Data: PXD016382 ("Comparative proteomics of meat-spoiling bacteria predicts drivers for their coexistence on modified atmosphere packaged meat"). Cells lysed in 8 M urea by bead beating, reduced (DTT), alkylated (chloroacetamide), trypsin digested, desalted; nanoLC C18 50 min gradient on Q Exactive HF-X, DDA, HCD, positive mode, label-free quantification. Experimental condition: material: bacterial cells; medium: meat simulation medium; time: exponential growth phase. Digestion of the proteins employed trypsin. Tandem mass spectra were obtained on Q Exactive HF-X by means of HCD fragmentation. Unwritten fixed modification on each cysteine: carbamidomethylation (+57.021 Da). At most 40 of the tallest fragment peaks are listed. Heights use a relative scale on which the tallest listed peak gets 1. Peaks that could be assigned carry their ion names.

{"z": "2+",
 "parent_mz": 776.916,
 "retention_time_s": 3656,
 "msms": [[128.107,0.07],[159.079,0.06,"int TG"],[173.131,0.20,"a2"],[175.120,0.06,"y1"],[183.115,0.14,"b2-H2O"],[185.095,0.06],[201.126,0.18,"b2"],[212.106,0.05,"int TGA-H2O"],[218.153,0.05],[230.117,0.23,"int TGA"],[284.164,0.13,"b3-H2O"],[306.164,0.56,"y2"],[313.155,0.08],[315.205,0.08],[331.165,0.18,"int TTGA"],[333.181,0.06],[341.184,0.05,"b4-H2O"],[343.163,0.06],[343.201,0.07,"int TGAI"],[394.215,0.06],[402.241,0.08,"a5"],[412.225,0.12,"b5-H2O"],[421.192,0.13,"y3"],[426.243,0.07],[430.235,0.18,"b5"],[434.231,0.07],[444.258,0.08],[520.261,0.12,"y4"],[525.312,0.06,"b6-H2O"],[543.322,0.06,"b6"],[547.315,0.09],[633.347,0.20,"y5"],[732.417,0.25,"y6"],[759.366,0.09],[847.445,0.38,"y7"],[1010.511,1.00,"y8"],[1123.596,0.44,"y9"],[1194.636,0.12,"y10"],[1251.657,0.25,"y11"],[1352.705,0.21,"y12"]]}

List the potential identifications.
VTTGAIYDVLVDMR
Posterior probability: 99%
Other possibilities: none close

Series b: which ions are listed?
b2, b5 and b6.

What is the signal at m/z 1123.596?
m/z 1123.596: y9, the last 9 residues (IYDVLVDMR), charge 1+.

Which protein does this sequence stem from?
dTDP-4-dehydrorhamnose 3,5-epimerase (rfbC, A0A2R7ZXA5, Carnobacterium divergens), residues 76 to 89 (other genes whose proteins hold it: 1).